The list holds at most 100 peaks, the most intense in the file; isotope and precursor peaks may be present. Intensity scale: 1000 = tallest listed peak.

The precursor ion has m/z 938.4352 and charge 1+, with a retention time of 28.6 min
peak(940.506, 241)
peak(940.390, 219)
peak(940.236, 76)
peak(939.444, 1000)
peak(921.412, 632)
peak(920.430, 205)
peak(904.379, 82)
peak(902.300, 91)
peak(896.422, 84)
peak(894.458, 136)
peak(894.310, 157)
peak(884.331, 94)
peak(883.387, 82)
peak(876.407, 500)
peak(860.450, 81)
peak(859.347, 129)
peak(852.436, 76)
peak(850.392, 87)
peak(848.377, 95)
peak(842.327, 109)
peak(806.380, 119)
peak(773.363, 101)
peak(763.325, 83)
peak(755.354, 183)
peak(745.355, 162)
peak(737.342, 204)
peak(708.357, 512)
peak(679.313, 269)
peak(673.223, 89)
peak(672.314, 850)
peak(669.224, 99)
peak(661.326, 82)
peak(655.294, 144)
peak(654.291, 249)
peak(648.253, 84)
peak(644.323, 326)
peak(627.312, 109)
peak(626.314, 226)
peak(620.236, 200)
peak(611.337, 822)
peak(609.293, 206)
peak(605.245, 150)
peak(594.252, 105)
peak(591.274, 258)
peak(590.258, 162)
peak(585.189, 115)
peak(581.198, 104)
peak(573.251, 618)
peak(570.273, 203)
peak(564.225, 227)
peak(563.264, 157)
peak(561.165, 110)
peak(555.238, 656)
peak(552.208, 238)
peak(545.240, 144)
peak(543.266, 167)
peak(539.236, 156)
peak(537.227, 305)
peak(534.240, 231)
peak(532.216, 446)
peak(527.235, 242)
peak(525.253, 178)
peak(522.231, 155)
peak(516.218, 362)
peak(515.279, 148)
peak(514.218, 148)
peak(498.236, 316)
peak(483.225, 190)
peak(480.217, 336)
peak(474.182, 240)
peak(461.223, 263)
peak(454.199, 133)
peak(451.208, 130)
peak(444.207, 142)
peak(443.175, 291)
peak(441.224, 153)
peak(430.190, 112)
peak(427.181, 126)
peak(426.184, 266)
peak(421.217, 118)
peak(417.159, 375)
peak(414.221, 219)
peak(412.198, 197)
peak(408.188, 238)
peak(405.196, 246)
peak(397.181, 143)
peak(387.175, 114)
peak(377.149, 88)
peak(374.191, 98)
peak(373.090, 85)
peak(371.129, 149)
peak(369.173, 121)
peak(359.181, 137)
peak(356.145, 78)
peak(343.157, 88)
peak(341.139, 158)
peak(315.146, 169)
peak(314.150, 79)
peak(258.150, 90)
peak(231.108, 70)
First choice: TEVGEGVTF
Confidence: 99%
Modified residues: none
Calculated monoisotopic mass: 937.4393 Da
Intensity explained: 31%
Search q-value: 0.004
Precursor neutral mass: 937.428 Da
Marked peaks:
internal VGEG: 343.16
b4-18: 369.17
b4: 387.18
y4-18: 405.20
b5-18: 498.24
b5: 516.22
y5-18: 534.24
b6-18: 555.24
b6: 573.25
y6-18: 591.27
y6: 609.29
a7: 644.32
b7-18: 654.29
b7-18 iso1: 655.29
b7: 672.31
y7: 708.36
b8-18: 755.35
b8: 773.36
precursor-18: 920.43
precursor-17: 921.41

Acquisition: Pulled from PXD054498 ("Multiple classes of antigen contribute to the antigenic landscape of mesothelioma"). The sample material stems from Homo sapiens. The samples were not digested with a protease. The data come from Bruker Daltonics timsTOF series.